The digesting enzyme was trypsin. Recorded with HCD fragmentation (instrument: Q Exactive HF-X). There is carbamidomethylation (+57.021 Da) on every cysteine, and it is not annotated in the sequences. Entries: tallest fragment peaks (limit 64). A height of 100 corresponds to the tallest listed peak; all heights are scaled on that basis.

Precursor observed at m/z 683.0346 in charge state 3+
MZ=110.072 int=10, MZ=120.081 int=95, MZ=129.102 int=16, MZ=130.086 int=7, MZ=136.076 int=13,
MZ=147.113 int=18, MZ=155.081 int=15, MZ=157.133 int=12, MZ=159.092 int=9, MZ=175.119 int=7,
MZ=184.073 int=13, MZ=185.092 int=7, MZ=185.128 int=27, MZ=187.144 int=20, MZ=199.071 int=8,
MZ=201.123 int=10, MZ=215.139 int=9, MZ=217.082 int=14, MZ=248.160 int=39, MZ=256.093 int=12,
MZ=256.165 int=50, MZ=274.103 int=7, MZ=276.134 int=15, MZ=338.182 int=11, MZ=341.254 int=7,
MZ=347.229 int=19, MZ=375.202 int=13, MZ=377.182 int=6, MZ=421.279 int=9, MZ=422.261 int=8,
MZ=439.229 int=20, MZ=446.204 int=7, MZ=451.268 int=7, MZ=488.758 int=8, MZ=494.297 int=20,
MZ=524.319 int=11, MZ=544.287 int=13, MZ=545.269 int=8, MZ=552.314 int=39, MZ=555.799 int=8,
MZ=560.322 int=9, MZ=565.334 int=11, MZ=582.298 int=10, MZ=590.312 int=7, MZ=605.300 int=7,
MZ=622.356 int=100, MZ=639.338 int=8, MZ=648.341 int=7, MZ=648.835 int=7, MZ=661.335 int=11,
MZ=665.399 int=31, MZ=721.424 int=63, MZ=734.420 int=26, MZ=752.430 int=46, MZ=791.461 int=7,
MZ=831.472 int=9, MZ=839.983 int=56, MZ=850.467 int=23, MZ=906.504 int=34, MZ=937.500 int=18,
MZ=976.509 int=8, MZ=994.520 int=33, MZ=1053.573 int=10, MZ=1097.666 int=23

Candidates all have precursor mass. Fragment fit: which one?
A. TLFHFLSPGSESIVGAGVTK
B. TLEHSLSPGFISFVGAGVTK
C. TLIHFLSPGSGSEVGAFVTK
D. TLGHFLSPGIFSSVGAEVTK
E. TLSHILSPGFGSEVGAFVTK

TLSHILSPGFGSEVGAFVTK, listed as E.

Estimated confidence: near certain
Peaks accounted for:
ion	m/z
imm. H	110.072
imm. F	120.081
y1-H2O	129.102
y1-NH3	130.086
y1	147.113
int PG	155.081
int SP	185.092
a2	187.144
int SE-H2O	199.071
int LS	201.123
b2	215.139
int SE	217.082
y2	248.160
int GSE-H2O	256.093
int GSE	274.103
int GAF	276.134
int LSH	338.182
y3	347.229
int VGAF	375.202
b4	439.229
int PGFGS	446.204
int LSHI	451.268
y10-H2O^2+	488.758
y4	494.297
a5	524.319
b5	552.314
b11^2+	555.799
y5	565.334
b12-H2O^2+	590.312
y6	622.356
y13^2+	648.341
b6	665.399
y7	721.424
b7-H2O	734.420
b7	752.430
b8-H2O	831.472
y8	850.467
b9	906.504
y9	937.500
y10-H2O	976.509
y10	994.520
b10	1053.573